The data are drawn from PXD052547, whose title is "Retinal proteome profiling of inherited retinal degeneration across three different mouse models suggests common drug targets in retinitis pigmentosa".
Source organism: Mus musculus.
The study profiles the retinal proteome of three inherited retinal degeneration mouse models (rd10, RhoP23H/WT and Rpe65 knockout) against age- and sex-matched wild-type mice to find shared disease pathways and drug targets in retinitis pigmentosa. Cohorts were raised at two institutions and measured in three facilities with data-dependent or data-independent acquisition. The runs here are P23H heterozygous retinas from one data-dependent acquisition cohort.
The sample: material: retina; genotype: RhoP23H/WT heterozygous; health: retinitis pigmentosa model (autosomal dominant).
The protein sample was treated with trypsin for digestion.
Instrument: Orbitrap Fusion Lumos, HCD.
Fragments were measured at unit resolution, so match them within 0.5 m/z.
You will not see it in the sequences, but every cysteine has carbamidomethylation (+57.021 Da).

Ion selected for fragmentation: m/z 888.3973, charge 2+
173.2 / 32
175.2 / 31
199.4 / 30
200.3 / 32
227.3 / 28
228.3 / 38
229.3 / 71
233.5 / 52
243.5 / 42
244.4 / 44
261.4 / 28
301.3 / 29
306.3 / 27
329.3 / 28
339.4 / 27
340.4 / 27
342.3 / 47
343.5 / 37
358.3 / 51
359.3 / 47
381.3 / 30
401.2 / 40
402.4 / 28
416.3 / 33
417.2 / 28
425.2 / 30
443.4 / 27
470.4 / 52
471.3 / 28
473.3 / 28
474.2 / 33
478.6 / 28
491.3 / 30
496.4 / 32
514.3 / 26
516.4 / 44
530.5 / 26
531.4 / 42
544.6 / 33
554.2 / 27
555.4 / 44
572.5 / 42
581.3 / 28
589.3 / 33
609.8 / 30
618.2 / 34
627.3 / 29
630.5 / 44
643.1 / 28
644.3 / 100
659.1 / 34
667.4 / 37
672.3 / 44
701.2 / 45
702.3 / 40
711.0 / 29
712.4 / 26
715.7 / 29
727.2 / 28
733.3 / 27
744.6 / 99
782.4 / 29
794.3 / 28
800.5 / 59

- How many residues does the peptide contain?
  The peptide is 16 residues long.

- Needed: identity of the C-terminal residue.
  The residue is threonine (T).

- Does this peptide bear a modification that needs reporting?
  No, nothing to report.

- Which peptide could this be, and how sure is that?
  1) GDQDDLGVNCLQNNLT (confidence 0.99)

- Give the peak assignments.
  - 173.2: b2
- 301.3: b3
- 329.3: y3-H2O
- 416.3: b4
- 514.3: b5-NH3
- 531.4: b5
- 589.3: y5
- 627.3: b6-NH3
- 644.3: b6
- 701.2: b7
- 782.4: b8-H2O
- 800.5: b8

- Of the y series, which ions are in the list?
  y5.